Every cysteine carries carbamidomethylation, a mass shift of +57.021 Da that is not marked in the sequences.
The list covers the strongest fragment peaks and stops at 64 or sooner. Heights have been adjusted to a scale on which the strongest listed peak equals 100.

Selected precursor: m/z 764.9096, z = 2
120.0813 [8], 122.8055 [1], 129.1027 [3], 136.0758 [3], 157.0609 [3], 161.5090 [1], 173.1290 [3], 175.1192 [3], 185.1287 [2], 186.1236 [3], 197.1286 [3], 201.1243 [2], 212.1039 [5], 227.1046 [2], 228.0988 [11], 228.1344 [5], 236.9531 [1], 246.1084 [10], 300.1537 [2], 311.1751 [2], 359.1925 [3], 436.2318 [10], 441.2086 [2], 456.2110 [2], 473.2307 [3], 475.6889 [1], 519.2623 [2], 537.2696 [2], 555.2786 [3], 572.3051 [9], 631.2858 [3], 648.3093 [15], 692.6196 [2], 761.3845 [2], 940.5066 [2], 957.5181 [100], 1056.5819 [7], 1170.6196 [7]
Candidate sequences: {"SSALNVPVIPDFNR": "99%"}
Mods: none | Formula: C68H109N19O21 | Calculated mass: 1527.8045 Da | Error: +0.1 ppm | Matched intensity: 84% | Cleavages seen: 8 of 13 | Protein match: Glucose-methanol-choline oxidoreductase N-terminal domain-containing protein (BJF96_g7313, A0A2J8FBV7) | Organism: Verticillium dahliae | Observed mass: 1527.805 Da | Residues the ladder does not order: S1-A3, P7-V8, P10-D11, F12-N13
Peak annotations:
imm. F: 120.0813
b2-H2O: 157.0609
y1: 175.1192
internal AL: 185.1287
internal VP: 197.1286
b3-H2O: 228.0988
internal LN: 228.1344
b3: 246.1084
b4: 359.1925
y3: 436.2318
b5-NH3: 456.2110
b5: 473.2307
b6-NH3: 555.2786
b6: 572.3051
y5-NH3: 631.2858
y5: 648.3093
y6: 761.3845
y8: 957.5181
y9: 1056.5819
y10: 1170.6196

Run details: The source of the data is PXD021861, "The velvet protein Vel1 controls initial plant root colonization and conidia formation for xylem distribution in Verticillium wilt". Species sampled: Verticillium dahliae JR2. Recorded for this sample: strain: JR2; material: mycelium; medium: potato dextrose medium; time: 72 h growth; extract: GFP-Trap affinity pull-down. The proteins had been digested by trypsin. The instrument in this experiment was Q Exactive HF. Processing: isotope clusters collapsed and converted to charge 1; other peaks left as measured.